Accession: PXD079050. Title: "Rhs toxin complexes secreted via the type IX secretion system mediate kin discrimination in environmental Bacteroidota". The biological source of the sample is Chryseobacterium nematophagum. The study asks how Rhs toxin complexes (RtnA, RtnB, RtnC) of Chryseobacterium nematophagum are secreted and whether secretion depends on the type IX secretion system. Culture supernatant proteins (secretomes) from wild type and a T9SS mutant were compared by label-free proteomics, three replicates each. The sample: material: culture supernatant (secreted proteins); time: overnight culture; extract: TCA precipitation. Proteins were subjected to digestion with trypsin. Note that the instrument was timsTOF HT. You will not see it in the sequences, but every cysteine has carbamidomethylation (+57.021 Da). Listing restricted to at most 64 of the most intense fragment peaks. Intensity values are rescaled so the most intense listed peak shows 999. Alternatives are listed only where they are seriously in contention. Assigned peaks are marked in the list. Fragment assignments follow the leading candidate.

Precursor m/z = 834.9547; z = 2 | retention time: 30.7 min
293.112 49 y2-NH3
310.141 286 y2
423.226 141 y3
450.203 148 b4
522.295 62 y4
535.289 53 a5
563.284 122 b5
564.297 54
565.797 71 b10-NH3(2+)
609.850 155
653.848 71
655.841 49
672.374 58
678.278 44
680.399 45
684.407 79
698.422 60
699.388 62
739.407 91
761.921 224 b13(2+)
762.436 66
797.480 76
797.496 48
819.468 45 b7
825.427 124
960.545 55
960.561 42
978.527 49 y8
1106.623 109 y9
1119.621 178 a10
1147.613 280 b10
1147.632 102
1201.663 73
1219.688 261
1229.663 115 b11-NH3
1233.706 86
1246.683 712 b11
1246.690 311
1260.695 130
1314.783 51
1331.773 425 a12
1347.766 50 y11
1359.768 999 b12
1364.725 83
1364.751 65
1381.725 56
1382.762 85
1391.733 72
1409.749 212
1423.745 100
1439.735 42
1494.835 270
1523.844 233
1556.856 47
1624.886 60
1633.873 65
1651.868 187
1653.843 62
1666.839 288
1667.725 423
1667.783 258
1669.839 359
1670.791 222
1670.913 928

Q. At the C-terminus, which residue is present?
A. Glutamine (Q).

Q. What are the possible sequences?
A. {"TGYQLKKDNVVIYQ": "99%"}